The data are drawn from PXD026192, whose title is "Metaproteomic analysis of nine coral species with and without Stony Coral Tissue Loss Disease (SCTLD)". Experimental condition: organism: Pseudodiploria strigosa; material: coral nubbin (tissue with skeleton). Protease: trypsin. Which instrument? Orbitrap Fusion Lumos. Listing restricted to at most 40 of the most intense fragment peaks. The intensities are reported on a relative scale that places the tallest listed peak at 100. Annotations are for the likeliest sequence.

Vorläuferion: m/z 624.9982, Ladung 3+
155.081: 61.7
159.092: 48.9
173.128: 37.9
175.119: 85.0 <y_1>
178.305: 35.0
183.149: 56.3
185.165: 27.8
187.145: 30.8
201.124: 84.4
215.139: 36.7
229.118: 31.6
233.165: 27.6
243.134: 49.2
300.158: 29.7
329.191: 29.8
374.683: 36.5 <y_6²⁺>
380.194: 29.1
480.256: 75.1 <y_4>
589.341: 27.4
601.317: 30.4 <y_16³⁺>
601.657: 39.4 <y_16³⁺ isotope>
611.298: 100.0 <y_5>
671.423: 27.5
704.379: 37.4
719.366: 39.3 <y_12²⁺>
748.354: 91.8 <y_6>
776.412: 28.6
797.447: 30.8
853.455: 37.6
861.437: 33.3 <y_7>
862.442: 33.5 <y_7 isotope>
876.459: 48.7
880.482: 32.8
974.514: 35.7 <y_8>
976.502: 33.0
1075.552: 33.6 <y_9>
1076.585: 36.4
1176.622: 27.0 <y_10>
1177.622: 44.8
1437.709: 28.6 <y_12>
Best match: APGPINFTTLLHMFASR - almost certain
Elemental formula: C86H133N23O22S
Theoretical neutral mass: 1871.9716 Da
Explained intensity: 41%
Bonds covered: 10 of 16
Peptide ends: one end was not made by the enzyme
Residues the ladder does not order: P2-I5, N6-F7, F14-S16